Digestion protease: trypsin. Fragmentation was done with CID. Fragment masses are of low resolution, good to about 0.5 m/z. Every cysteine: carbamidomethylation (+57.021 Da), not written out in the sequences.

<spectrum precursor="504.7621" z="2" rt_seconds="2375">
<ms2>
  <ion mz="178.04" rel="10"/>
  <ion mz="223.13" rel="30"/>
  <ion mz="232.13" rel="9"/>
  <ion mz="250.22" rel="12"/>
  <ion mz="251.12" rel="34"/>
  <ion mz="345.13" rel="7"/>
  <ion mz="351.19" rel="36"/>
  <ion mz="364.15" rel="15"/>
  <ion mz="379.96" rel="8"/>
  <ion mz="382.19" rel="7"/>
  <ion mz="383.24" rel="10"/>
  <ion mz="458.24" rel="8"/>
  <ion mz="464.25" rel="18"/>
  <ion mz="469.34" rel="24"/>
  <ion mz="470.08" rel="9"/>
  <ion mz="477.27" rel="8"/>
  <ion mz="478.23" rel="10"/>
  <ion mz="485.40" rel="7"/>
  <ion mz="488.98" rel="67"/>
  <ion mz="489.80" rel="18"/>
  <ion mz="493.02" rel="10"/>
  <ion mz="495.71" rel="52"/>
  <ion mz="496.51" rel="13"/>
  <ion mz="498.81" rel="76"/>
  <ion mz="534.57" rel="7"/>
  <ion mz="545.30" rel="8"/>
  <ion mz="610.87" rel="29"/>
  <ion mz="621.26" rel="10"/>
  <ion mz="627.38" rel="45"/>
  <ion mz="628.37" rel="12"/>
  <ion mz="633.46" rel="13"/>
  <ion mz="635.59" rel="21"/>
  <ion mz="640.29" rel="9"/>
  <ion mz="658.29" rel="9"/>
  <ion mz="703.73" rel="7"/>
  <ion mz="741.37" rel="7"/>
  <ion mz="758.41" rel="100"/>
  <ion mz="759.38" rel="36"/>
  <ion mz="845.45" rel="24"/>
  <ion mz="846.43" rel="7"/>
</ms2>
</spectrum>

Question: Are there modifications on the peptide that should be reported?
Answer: Yes, the peptide carries a heavy SILAC label on K8.

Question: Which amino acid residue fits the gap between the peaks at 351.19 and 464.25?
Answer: The residue mass of leucine or isoleucine (L/I) is 113.08, which matches the gap of 113.06.

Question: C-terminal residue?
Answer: Lysine, i.e. K.

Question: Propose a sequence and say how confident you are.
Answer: YSMYLTPK[Label:13C(6)]
Assignment confidence: near certain, 99%
Also possible: none

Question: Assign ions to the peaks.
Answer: 250.22 y2, 351.19 y3, 464.25 y4, 627.38 y5, 758.41 y6, 379.96 y6++, 845.45 y7, 251.12 b2, 382.19 b3, 545.30 b4, 658.29 b5, 232.13 y2-H2O, 364.15 b3-H2O, 640.29 b5-H2O, 223.13 a2, 495.71 prec-H2O++, 628.37 y5 isotope, 846.43 y7 isotope

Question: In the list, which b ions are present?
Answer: b2, b3, b4 and b5.